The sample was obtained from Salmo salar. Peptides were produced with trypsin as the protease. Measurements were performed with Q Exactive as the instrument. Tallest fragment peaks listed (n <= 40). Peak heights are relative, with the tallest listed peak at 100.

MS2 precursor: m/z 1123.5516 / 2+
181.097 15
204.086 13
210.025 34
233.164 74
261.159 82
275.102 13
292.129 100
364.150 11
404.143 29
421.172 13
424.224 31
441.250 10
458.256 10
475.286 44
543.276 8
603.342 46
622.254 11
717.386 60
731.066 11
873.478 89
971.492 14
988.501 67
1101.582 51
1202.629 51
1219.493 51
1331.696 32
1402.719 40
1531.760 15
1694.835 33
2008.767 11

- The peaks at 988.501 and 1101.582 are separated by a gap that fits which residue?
  The observed gap, 113.081, agrees with the residue mass of leucine or isoleucine (L/I), 113.084.

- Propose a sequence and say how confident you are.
  FLYQYEAETLN[+0.9840]GVNGATNLK (0.99)

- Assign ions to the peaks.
  a2 233.164
b2 261.159
int(YQ) 292.129
int(YEA) 364.150
int(QYE) 421.172
b3 424.224
y4-NH3 458.256
y4 475.286
y6 603.342
y7 717.386
y9 873.478
y10-NH3 971.492
y10 988.501
y11 1101.582
y12 1202.629
y13 1331.696
y14 1402.719
y15 1531.760
y16 1694.835

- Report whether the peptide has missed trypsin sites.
  Missed cleavages: none.

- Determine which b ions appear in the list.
  b2 and b3.